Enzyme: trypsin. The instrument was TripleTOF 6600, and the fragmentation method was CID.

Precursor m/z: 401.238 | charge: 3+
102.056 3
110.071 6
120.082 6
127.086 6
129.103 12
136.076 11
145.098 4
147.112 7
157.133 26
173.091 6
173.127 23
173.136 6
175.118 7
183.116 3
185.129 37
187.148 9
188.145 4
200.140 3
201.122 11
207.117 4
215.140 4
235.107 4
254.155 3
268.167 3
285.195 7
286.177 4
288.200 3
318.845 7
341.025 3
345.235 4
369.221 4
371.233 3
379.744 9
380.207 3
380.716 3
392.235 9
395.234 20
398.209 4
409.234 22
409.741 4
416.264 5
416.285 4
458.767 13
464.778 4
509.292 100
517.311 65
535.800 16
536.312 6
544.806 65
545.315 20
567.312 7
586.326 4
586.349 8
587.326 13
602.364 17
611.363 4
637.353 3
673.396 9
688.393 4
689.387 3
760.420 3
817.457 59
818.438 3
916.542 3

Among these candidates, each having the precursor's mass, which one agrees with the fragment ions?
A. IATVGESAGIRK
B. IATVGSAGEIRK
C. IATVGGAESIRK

B, namely IATVGSAGEIRK. Matched fragment ions of the b and y series: 10 for A, 12 for B and 10 for C.

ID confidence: 99%
Fragment ions: 147.112 [y1] | 602.364 [y5] | 673.396 [y6] | 760.420 [y7] | 380.716 [y7²⁺] | 817.457 [y8] | 409.234 [y8²⁺] | 458.767 [y9²⁺] | 509.292 [y10²⁺] | 544.806 [y11²⁺] | 185.129 [b2] | 286.177 [b3] | 129.103 [y1-H2O] | 200.140 [y3-NH3²⁺] | 535.800 [y11-H2O²⁺] | 268.167 [b3-H2O] | 157.133 [a2] | 395.234 [precursor-H2O³⁺] | 145.098 [AT-CO internal] | 173.091 [AT internal] | 173.127 [TV-CO internal] | 201.122 [TV internal] | 102.056 [immonium E]